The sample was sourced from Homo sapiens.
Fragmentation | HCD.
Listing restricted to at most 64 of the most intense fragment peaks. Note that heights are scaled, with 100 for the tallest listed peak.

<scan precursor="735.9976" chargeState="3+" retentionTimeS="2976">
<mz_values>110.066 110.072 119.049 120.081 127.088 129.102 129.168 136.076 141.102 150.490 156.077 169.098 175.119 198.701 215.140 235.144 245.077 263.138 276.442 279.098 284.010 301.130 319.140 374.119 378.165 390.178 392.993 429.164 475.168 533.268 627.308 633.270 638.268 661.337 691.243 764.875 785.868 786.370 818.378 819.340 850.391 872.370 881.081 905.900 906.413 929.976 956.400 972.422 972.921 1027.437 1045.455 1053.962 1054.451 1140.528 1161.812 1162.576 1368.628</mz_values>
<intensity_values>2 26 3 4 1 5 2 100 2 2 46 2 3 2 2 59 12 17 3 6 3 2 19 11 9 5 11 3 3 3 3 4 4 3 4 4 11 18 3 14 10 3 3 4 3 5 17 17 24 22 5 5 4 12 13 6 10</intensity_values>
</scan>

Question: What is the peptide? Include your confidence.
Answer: VYDEETTDLLAHWNEAYH, probability 0.99

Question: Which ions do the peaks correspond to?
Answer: 156.077 y1 +H | 319.140 y2 +Y | 390.178 y3 +A | 633.270 y5 +NE | 819.340 y6 +W | 956.400 y7 +H | 1027.437 y8 +A | 1140.528 y9 +L | 627.308 y10++ +L | 1368.628 y11 +D | 785.868 y13++ +TT | 850.391 y14++ +E | 972.422 y16++ +DE | 1053.962 y17++ +Y | 263.138 b2 +VY | 378.165 b3 +D | 301.130 y2-H2O | 905.900 y15-H2O++ | 1045.455 y17-NH3++ | 235.144 a2 | 245.077 DE internal | 279.098 YD internal | 374.119 DEE internal | 475.168 DEET internal | 110.072 Imm-H | 136.076 Imm-Y | 786.370 y13++ isotope | 972.921 y16++ isotope